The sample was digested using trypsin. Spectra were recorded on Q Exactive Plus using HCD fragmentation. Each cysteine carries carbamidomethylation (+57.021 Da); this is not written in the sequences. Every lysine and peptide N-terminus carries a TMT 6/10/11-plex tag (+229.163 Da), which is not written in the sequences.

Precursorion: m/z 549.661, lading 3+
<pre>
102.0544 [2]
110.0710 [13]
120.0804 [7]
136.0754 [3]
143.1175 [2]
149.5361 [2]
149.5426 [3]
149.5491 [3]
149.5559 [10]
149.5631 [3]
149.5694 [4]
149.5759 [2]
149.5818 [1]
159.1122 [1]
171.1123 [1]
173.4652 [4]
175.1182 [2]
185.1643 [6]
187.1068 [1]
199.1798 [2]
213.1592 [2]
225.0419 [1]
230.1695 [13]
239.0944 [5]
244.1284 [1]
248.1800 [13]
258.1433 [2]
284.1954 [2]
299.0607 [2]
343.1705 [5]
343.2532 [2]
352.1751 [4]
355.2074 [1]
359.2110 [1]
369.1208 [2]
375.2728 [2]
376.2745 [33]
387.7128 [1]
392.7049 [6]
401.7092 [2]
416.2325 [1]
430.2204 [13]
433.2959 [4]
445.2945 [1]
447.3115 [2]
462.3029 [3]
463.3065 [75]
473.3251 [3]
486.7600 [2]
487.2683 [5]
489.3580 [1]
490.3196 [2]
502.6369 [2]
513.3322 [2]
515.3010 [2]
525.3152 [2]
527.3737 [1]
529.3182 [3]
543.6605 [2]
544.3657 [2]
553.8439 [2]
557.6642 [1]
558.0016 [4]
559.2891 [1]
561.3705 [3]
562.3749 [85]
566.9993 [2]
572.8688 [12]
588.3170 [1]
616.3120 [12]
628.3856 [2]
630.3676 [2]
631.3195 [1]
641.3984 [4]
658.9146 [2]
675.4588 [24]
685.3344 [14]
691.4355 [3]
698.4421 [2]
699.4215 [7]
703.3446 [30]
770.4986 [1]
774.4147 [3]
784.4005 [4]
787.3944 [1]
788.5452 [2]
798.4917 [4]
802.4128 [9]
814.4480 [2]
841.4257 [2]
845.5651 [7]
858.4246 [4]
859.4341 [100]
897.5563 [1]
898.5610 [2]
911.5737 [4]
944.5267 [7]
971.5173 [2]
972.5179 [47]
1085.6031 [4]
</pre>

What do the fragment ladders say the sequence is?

With m/z 549.661 and charge 3+, the precursor has a neutral mass of 1645.961 Da.

y ions in order from the C-terminus, measured from water plus a proton (19.018):
y1 376.2745: +357.2567 = K(+229.16)
y2 463.3065: +87.0320 = S
y3 562.3749: +99.0684 = V
y4 675.4588: +113.0839 = L/I
y5 788.5452: +113.0864 = L/I
y6 845.5651: +57.0199 = G
The last y ion falls 801.40 short of MH+, which corresponds to an unread stretch

The b series is read from the N-terminus and starts from a proton (1.007):
b 416.2325: +415.2252 = a gap that fits W, or A + D, or E + G, after taking off the terminal +229.16 (order open)
b 487.2683: +71.0358 = A
b 616.3120: +129.0437 = E
b 703.3446: +87.0326 = S
b 802.4128: +99.0682 = V
b 859.4341: +57.0213 = G
b 972.5179: +113.0838 = L/I
b 1085.6031: +113.0852 = L/I
From the last b ion to the whole peptide (MH+ - H2O): 543.35 = a gap that fits K(+229.16) + W (order open)

Sequence with mass gaps: <gap 415.2252>AESVGLLVSK. Read L as L or I.

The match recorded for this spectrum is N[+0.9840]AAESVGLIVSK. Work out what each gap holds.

- [+229.1629]-N[+0.9840]A: calculated 415.227, observed 415.2252
The whole peptide comes to 1645.966 Da, against 1645.961 measured.

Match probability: 99%
Ions assigned: 859.4341: b7, 562.3749: y3, 463.3065: y2, 972.5179: b8, 376.2745: y1, 703.3446: b5, 675.4588: y4, 685.3344: b5-H2O, 230.1695: cleaved tag, 616.3120: b4, 802.4128: b6, 845.5651: y6, 944.5267: a8, 185.1643: internal IV-CO, 487.2683: b3, 784.4005: b6-H2O, 1085.6031: b9, 774.4147: a6, 213.1592: internal IV, 143.1175: internal GL-CO, 544.3657: y3-H2O, 788.5452: y5, 284.1954: internal GLI, 102.0544: E immonium, 841.4257: b7-H2O, 543.6605: p-H2O³⁺, 588.3170: a4, 159.1122: internal SV-CO, 244.1284: internal SVG, 171.1123: internal GL, 416.2325: b2, 445.2945: y2-H2O, 187.1068: internal SV